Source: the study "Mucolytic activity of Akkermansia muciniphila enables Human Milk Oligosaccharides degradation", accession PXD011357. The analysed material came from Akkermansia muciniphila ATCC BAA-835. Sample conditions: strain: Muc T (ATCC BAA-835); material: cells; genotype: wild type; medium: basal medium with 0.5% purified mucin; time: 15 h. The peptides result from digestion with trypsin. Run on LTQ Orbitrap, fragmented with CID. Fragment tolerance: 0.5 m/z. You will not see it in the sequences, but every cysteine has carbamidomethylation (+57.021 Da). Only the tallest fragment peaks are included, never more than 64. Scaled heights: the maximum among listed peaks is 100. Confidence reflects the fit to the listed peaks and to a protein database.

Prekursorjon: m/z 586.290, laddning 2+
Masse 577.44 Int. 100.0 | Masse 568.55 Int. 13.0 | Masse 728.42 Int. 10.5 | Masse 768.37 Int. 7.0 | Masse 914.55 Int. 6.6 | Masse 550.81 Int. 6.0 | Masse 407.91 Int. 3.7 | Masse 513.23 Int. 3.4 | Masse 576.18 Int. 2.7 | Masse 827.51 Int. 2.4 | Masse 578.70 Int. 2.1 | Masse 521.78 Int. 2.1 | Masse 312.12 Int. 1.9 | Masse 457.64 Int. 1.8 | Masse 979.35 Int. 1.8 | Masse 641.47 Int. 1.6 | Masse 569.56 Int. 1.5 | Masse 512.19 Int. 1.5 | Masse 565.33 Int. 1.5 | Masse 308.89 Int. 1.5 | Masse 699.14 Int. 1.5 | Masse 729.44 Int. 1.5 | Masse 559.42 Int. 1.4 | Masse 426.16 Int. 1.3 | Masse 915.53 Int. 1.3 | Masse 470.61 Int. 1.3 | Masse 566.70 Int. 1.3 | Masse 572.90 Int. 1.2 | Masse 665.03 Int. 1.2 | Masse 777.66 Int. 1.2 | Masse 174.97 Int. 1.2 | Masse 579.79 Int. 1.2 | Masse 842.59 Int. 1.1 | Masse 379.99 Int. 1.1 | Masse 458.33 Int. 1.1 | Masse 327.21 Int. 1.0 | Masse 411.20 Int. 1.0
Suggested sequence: EQSVSETVHR [0.99]
PTMs: none
Elemental formula: C47H78N16O19
Theoretical neutral mass: 1170.5629 Da
Cleavages seen: 4 of 9
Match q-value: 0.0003
Protein: L-glutamate gamma-semialdehyde dehydrogenase (Amuc_2066, B2UPA5)
Residues: 1168-1177
Species: Akkermansia muciniphila
Precursor neutral mass: 1170.565 Da
Order not fixed by the main ion series: S5-R10
Peak identities:
Masse 577.44 Int. 100.0 precursor-H2O++ | Masse 568.55 Int. 13.0 none | Masse 728.42 Int. 10.5 y_6 | Masse 768.37 Int. 7.0 none | Masse 914.55 Int. 6.6 y_8 | Masse 550.81 Int. 6.0 none | Masse 407.91 Int. 3.7 none | Masse 513.23 Int. 3.4 b_5-H2O | Masse 576.18 Int. 2.7 none | Masse 827.51 Int. 2.4 y_7 | Masse 578.70 Int. 2.1 none | Masse 521.78 Int. 2.1 y_9++ | Masse 312.12 Int. 1.9 none | Masse 457.64 Int. 1.8 none | Masse 979.35 Int. 1.8 none | Masse 641.47 Int. 1.6 none | Masse 569.56 Int. 1.5 none | Masse 512.19 Int. 1.5 none | Masse 565.33 Int. 1.5 none | Masse 308.89 Int. 1.5 none | Masse 699.14 Int. 1.5 none | Masse 729.44 Int. 1.5 y_6 isotope | Masse 559.42 Int. 1.4 none | Masse 426.16 Int. 1.3 none | Masse 915.53 Int. 1.3 y_8 isotope | Masse 470.61 Int. 1.3 none | Masse 566.70 Int. 1.3 none | Masse 572.90 Int. 1.2 none | Masse 665.03 Int. 1.2 none | Masse 777.66 Int. 1.2 none | Masse 174.97 Int. 1.2 none | Masse 579.79 Int. 1.2 none | Masse 842.59 Int. 1.1 none | Masse 379.99 Int. 1.1 none | Masse 458.33 Int. 1.1 none | Masse 327.21 Int. 1.0 none | Masse 411.20 Int. 1.0 none